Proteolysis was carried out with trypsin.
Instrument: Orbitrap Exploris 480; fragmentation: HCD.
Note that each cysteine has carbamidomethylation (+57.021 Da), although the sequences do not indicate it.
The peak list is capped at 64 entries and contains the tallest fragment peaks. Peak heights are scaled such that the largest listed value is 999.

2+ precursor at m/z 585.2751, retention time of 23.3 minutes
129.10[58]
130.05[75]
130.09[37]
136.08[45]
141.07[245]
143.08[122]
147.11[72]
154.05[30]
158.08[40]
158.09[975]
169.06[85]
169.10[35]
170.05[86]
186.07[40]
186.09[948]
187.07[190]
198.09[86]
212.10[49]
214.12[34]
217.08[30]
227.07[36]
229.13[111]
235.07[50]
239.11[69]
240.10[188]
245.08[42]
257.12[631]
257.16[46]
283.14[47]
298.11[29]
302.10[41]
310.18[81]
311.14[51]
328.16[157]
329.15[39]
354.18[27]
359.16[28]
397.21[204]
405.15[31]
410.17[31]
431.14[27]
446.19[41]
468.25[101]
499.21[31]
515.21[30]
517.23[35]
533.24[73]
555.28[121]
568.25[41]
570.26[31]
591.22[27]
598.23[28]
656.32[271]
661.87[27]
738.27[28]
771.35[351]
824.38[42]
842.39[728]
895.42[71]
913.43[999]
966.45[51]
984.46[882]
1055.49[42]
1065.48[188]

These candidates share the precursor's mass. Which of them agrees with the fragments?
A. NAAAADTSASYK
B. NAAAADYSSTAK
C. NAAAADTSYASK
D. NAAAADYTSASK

Final answer: A, NAAAADTSASYK. b and y ions matched to peaks: 14 for A, 10 for B, 12 for C and 10 for D.

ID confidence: almost certain
Fragment assignments:
* 913.43 = y9
* 158.09 = a2
* 186.09 = b2
* 984.46 = y10
* 842.39 = y8
* 257.12 = b3
* 771.35 = y7
* 656.32 = y6
* 397.21 = y3
* 187.07 = internal AD
* 240.10 = b3-NH3
* 328.16 = b4
* 143.08 = internal AA
* 555.28 = y5
* 229.13 = a3
* 468.25 = y4
* 169.06 = b2-NH3
* 310.18 = y2
* 147.11 = y1
* 895.42 = y9-H2O
* 239.11 = b3-H2O
* 129.10 = y1-H2O
* 311.14 = b4-NH3
* 966.45 = y10-H2O
* 136.08 = imm(Y)
* 1055.49 = y11
* 824.38 = y8-H2O
* 329.15 = internal AAAD
* 130.09 = y1-NH3
* 214.12 = internal AAA
* 217.08 = internal DT
* 359.16 = internal AADT